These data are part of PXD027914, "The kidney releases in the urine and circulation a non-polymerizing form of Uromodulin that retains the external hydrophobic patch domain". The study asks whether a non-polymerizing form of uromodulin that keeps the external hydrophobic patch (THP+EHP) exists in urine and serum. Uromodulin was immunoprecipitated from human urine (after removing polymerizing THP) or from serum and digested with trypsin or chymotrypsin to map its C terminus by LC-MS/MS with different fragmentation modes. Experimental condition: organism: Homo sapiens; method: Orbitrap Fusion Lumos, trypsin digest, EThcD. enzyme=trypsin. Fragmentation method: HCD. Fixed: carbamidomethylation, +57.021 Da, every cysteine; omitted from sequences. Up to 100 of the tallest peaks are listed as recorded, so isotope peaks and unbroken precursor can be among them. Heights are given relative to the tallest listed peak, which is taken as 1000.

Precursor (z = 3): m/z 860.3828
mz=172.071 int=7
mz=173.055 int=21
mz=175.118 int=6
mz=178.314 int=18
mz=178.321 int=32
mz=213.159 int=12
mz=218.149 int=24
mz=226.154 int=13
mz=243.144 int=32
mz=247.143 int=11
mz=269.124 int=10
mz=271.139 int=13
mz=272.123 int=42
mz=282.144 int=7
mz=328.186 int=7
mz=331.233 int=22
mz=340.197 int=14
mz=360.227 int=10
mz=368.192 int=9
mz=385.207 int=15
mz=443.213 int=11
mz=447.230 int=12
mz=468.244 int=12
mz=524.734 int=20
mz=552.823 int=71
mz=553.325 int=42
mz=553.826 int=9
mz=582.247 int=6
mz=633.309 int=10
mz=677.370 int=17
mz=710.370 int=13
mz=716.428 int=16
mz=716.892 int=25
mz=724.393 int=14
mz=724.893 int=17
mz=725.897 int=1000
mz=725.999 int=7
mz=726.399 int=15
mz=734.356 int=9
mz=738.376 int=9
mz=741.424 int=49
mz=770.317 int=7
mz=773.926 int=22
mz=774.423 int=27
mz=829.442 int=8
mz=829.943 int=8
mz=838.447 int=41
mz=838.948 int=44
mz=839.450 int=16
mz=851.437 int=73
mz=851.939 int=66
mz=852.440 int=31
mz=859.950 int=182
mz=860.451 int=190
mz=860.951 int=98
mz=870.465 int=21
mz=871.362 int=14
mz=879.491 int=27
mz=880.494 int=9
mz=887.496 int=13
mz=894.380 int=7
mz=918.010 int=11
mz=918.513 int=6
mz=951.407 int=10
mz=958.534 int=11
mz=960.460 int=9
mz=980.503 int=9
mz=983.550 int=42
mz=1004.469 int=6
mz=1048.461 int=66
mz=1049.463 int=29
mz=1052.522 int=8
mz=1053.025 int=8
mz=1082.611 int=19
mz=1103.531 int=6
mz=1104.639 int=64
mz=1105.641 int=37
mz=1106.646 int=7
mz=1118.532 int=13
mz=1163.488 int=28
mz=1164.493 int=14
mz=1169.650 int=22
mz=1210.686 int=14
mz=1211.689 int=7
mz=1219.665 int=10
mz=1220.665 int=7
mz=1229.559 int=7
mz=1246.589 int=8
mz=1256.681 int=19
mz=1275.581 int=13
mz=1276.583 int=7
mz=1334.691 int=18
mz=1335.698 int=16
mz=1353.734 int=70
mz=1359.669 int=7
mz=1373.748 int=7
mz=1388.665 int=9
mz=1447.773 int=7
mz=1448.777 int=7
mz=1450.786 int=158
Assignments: y(1) +R at 175.118 | y(5) at 447.230 | y(6) +W at 633.309 | y(7) +T at 734.356 | y(8) +C at 894.380 | y(9) +G at 951.407 | y(10) +P at 1048.461 | y(10)++ at 524.734 | y(11) +D at 1163.488 | y(11)++ at 582.247 | y(10) M+1 at 1049.463 | y(11) M+1 at 1164.493
Likeliest peptide: GGAGAQGYAGLDGANGVDPGCTWGSAGR
How sure: possible
Competing matches: none close
Neutral mass: 2578.127 Da
Probable co-eluting peptide: GGGVPPSSVLEPQVLER (2+), giving b(3) at 172.071 | b(4) at 271.139 | b(5) at 368.192 | b(9) at 738.376 | y(6) at 741.424 | y(7) at 870.465 | b(11) at 980.503 | y(8) at 983.550 | y(9) at 1082.611 | y(10) at 1169.650 | y(11) at 1256.681 | y(12) at 1353.734 | y(13) at 1450.786